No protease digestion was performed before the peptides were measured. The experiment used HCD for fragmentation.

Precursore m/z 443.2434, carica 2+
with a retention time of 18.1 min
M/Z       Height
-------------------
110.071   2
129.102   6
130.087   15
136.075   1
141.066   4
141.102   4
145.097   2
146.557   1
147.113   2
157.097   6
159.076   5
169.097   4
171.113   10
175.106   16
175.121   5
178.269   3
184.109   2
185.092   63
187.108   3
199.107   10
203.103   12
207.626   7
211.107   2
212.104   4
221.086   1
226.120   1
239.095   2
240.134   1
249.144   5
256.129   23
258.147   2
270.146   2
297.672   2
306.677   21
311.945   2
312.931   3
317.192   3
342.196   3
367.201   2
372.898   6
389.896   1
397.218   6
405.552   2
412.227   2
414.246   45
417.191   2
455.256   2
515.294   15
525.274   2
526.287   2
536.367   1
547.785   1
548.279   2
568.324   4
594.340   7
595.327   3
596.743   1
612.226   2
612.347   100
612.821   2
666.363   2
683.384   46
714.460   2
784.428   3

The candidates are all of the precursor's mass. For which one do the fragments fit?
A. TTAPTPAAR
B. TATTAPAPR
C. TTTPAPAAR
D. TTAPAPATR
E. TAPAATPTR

A
Counting the matched b and y ions gives 12 for A, 4 for B, 8 for C, 9 for D and 4 for E.

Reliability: 99%
Peaks accounted for:
int(AP-CO)	141.102
int(AP)	169.097
int(PT-CO)	171.113
a2	175.106
y1	175.121
b2-H2O	185.092
int(PT)	199.107
b2	203.103
y4^2+	207.626
int(PAA)	240.134
y5-H2O^2+	249.144
b3-H2O	256.129
y5^2+	258.147
int(TAP)	270.146
y6-H2O^2+	297.672
y6^2+	306.677
y3	317.192
y7^2+	342.196
int(APTP)	367.201
y4-NH3	397.218
y4	414.246
y5	515.294
y6-H2O	594.340
y6	612.347
y7-NH3	666.363
y7	683.384
y8	784.428